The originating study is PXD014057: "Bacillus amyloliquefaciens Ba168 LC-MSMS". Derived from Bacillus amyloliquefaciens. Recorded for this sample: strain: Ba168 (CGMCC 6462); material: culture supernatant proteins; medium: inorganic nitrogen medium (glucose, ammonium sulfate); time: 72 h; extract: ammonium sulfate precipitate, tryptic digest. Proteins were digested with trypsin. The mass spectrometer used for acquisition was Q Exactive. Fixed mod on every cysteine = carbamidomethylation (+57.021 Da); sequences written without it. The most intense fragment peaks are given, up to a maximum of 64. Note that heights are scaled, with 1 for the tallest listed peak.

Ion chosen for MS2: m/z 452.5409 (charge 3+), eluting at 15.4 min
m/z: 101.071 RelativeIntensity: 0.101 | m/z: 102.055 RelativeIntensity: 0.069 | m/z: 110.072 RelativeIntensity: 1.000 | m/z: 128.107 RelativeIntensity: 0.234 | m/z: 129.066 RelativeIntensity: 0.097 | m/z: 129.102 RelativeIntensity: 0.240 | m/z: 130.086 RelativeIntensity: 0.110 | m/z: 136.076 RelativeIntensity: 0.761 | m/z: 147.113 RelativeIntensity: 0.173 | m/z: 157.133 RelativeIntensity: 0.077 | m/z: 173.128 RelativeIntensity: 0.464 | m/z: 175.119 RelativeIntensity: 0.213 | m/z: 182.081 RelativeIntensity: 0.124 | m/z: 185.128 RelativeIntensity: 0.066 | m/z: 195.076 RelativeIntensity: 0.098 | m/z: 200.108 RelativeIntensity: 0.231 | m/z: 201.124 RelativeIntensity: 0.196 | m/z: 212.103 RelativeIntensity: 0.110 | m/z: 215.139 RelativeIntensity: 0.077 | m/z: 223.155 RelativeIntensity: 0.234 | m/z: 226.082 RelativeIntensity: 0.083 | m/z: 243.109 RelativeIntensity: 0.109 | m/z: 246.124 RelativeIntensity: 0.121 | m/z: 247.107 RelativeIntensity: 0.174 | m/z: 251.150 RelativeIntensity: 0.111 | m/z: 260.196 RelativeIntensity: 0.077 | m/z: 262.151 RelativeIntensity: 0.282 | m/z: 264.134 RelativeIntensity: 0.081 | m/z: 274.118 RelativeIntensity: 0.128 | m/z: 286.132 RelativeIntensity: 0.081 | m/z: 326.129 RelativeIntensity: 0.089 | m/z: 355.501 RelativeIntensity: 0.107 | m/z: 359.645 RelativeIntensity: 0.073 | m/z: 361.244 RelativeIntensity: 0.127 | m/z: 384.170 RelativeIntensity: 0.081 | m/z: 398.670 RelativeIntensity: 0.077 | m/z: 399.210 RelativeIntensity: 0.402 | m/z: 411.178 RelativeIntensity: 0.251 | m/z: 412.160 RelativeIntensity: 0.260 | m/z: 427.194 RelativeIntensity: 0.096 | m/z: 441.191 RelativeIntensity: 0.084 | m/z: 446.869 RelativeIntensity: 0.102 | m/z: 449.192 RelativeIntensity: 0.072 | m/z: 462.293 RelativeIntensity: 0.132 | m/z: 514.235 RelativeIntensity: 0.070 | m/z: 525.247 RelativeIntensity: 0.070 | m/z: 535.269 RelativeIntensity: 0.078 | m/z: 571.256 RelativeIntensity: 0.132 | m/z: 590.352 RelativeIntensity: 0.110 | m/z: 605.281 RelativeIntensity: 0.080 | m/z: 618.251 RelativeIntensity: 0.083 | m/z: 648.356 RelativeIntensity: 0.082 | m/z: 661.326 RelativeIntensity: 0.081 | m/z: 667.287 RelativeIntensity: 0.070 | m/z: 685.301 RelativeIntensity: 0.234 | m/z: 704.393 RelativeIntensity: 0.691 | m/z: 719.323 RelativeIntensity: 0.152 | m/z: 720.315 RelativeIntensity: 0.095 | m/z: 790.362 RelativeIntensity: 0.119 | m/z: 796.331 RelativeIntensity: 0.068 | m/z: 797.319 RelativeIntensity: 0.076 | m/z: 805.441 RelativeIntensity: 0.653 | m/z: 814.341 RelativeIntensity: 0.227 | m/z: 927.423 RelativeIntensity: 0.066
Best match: QYHIENGDHSR, probability 0.99
Modified residues: none | Theoretical neutral mass: 1354.6014 Da | Bond coverage: 9 of 10 | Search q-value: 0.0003 | Precursor neutral mass: 1354.601 Da | Order taken from the database: Q1-Y2
Fragment annotation:
175.119 → y1
262.151 → y2
399.210 → y3
200.108 → y3++
514.235 → y4
571.256 → y5
286.132 → y5++
685.301 → y6
814.341 → y7
927.423 → y8
355.501 → y9+++
667.287 → y6-H2O
796.331 → y7-H2O
797.319 → y7-NH3
398.670 → y7-H2O++
605.281 → y10-H2O++
274.118 → b2-H2O
411.178 → b3-H2O
412.160 → b3-NH3
525.247 → b4-NH3
384.170 → b6-H2O++
101.071 → a1
264.134 → a2
446.869 → prec-NH3+++
223.155 → HI-CO internal
251.150 → HI internal
102.055 → imm(E)
110.072 → imm(H)
136.076 → imm(Y)